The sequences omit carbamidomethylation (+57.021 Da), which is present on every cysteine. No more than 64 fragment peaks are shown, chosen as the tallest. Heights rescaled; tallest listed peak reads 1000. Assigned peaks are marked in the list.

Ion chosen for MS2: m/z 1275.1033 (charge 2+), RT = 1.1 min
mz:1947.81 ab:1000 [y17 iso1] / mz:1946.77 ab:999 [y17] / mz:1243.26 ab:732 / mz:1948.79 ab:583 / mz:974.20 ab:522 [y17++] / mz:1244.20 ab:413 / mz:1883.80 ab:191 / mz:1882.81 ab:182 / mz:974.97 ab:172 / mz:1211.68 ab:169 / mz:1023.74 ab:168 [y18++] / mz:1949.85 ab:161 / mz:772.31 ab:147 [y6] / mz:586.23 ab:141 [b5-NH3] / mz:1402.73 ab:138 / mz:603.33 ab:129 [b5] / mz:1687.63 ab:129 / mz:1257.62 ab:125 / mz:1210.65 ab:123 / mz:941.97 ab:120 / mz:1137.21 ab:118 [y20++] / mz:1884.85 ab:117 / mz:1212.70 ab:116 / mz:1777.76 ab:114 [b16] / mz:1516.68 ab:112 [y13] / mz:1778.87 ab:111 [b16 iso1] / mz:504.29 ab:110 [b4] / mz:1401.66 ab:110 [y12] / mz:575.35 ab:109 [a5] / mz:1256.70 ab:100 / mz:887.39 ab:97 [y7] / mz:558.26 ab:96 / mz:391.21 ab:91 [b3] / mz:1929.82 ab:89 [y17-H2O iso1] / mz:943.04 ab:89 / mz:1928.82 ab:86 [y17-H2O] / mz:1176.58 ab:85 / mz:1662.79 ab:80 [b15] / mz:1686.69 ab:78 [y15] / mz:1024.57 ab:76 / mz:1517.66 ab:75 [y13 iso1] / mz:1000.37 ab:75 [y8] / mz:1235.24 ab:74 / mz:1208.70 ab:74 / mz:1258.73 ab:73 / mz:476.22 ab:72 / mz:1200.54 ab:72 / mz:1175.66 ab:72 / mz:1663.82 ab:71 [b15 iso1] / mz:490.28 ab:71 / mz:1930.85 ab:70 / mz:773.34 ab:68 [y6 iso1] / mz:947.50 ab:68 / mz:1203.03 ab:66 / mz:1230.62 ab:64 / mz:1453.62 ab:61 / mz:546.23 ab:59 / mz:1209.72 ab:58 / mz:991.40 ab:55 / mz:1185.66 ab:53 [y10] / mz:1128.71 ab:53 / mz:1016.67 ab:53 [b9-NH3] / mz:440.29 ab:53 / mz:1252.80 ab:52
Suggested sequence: LYNIVPYGIDESGKIDYDEM(ox)AK (firm, 99%)
PTMs: oxidation on M20
Chemical formula: C114H173N25O39S
Calculated mass: 2548.2043 Da
Precursor neutral mass: 2548.192 Da
Stretches of unproven order: L1-Y2, P6-Y7, G8-I9, E11-S12, G13-K14, Y17-K22

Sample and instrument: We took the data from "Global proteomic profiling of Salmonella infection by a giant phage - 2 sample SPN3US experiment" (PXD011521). enzyme=trypsin. The instrument used was LTQ Orbitrap Velos. Low-resolution MS/MS; allow 0.5 m/z on fragment masses.